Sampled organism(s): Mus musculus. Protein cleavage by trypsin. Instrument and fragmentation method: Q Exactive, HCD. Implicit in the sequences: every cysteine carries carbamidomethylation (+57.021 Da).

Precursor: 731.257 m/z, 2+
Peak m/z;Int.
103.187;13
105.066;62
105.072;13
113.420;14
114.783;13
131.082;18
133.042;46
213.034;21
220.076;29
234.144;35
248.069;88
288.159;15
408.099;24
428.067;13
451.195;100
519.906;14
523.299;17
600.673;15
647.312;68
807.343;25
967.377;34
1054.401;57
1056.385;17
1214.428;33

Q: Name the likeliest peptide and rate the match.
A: SCCSCCPVGCSK
Certainty: 0.99

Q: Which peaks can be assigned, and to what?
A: 451.195 (y4); 248.069 (b2); 647.312 (y6); 1054.401 (y9); 133.042 (immonium C(cam)); 234.144 (y2); 967.377 (y8); 1214.428 (y10); 220.076 (a2); 807.343 (y7); 408.099 (b3)

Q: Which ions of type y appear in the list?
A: y2, y4, y6, y7, y8, y9 and y10.

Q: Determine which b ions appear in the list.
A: b2 and b3.

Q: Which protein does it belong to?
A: Metallothionein-1 (Mt1, P02802), residues 32 to 43.